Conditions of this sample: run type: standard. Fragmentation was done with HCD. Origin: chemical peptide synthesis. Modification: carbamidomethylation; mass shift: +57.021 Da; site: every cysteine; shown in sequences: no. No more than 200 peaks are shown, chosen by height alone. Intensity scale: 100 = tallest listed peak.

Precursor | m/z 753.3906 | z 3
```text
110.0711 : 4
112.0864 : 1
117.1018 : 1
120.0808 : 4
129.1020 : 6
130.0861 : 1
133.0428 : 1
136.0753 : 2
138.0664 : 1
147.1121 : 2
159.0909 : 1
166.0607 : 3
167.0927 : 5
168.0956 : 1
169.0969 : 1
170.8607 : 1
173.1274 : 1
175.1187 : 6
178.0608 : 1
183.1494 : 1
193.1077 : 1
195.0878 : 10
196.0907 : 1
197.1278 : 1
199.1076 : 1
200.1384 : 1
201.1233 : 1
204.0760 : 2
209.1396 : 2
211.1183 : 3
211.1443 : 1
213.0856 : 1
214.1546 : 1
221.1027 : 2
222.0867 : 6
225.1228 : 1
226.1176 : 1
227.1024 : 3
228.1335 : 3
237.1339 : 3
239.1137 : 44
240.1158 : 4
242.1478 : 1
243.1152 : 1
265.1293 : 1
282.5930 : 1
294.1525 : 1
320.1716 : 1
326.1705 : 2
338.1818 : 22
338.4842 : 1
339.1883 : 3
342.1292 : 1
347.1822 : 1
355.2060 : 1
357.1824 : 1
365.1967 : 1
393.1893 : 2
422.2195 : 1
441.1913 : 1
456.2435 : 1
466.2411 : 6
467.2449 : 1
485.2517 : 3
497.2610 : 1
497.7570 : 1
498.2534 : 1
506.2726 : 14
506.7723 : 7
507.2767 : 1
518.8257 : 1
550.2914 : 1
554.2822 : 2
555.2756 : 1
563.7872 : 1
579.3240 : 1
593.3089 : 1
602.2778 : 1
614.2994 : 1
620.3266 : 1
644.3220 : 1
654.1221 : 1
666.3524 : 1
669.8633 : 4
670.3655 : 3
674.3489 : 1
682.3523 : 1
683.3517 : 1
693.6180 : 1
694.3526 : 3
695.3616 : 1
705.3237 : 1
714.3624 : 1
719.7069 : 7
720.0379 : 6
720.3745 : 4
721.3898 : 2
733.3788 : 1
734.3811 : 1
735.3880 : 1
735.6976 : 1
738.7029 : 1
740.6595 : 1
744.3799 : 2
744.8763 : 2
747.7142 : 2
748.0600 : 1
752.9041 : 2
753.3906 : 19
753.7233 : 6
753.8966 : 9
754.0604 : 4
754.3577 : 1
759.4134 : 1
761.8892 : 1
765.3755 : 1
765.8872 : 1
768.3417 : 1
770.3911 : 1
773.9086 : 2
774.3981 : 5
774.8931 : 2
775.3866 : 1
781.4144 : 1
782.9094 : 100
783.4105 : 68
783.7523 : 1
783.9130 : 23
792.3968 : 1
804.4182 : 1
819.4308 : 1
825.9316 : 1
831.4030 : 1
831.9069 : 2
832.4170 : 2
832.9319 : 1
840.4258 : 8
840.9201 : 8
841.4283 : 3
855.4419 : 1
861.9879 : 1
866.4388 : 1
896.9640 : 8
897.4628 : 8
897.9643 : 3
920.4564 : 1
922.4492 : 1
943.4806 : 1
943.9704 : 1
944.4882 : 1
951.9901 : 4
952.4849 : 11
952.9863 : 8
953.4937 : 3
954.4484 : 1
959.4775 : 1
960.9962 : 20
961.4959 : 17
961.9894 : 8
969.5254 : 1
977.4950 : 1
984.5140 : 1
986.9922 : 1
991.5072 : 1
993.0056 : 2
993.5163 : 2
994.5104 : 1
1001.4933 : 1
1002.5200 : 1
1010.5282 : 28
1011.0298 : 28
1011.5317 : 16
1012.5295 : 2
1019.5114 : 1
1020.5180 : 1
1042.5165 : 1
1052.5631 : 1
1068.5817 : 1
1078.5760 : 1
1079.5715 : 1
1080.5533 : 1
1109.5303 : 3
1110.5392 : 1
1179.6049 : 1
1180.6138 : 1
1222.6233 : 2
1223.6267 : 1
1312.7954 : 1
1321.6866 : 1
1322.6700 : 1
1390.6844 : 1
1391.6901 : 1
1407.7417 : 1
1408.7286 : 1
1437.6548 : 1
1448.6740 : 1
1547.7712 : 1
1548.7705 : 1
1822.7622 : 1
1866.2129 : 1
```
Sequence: THVQIDPEVIDQLREFYR (prob. 99%)
Elemental formula: C101H156N28O31
Mass error: +0.4 ppm
Explained intensity: 81%
Bonds covered: 16 of 17
Residues the ladder does not order: Q12-L13
Labelled peaks: 110.0711 immonium H; 112.0864 immonium R-NH3; 120.0808 immonium F; 136.0753 immonium Y; 175.1187 y1; 199.1076 int PE-CO; 200.1384 int VQ-CO; 209.1396 int HV-CO; 211.1183 a2; 213.0856 int DP; 214.1546 int QI-CO; 221.1027 b2-H2O; 227.1024 int PE; 228.1335 int VQ; 237.1339 int HV; 239.1137 b2; 240.1158 b2 isotope; 242.1478 int QI; 320.1716 b3-H2O; 326.1705 int IDP; 338.1818 b3; 339.1883 b3 isotope; 342.1292 int DPE; 456.2435 int VQID; 466.2411 b4; 467.2449 b4 isotope; 485.2517 y3; 497.2610 y7-H2O++; 497.7570 y7-NH3++; 506.2726 y7++; 506.7723 y7++ isotope; 507.2767 y7++ 2nd isotope; 554.2822 int PEVID; 555.2756 y8-NH3++; 563.7872 y8++; 579.3240 b5; 614.2994 y4; 620.3266 y9++; 666.3524 a6; 669.8633 y10++; 670.3655 y10++ isotope; 694.3526 b6; 695.3616 b6 isotope; 719.7069 y17+++; 720.0379 y17+++ isotope; 720.3745 y17+++ 2nd isotope; 734.3811 y11++; 747.7142 p-NH3+++; 753.3906 p+++; 753.7233 p+++ isotope; 754.0604 p+++ 2nd isotope; 770.3911 y5; 773.9086 y12-H2O++; 774.3981 y12-NH3++; 774.8931 y12-NH3++ isotope; 782.9094 y12++; 783.4105 y12++ isotope; 783.9130 y12++ 2nd isotope; 831.9069 y13-NH3++; 840.4258 y13++; 840.9201 y13++ isotope; 841.4283 y13++ 2nd isotope; 896.9640 y14++; 897.4628 y14++ isotope; 897.9643 y14++ 2nd isotope; 920.4564 b8; 951.9901 b16-H2O++; 952.4849 b16-NH3++; 952.9863 b16-NH3++ isotope; 953.4937 b16-NH3++ 2nd isotope; 960.9962 b16++; 961.4959 b16++ isotope; 961.9894 b16++ 2nd isotope; 1010.5282 y16++; 1011.0298 y16++ isotope; 1011.5317 y16++ 2nd isotope; 1019.5114 b9; 1020.5180 b9 isotope; 1042.5165 b17++; 1109.5303 y8-NH3; 1110.5392 y8-NH3 isotope; 1222.6233 y9-NH3; 1223.6267 y9-NH3 isotope; 1321.6866 y10-NH3; 1547.7712 y12-NH3; 1548.7705 y12-NH3 isotope